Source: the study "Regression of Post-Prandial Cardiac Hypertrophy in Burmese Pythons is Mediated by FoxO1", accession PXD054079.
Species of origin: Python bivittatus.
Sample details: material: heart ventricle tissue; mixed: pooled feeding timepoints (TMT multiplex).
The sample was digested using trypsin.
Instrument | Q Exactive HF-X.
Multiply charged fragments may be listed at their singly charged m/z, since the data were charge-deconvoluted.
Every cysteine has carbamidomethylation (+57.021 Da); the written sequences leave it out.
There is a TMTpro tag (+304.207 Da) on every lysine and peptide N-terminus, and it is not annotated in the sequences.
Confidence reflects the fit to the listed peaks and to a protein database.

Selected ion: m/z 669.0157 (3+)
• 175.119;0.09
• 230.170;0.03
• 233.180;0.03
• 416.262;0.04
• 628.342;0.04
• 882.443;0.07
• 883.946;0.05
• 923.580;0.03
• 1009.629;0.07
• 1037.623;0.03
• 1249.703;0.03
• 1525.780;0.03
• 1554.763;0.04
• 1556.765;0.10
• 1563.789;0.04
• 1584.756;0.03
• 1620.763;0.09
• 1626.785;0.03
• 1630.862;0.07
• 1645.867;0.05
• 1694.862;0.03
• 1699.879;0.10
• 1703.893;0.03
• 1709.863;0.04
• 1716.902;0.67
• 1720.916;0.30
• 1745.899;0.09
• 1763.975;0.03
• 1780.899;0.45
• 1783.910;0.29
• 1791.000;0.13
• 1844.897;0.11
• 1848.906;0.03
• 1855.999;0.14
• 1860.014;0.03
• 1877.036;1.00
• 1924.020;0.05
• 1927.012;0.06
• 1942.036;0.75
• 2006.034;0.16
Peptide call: GKENM(ox)EM(ox)EQLR [fairly high]
Modifications: oxidation on M5 and oxidation on M7 | Theoretical neutral mass: 2004.0265 Da | Precursor error: -0.6 ppm | Backbone bonds with an ion: 4 of 10 | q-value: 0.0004 | Species: Python bivittatus | Measured neutral mass: 2004.025 Da
Marked peaks:
ion	m/z
y1 +R	175.119
y3 +QL	416.262
b3 +GKE	923.580
b4 +N	1037.623
y5-CH4SO	628.342
y10-NH3	1626.785
b6-CH4SO	1249.703
b8-CH4SO	1525.780
a4	1009.629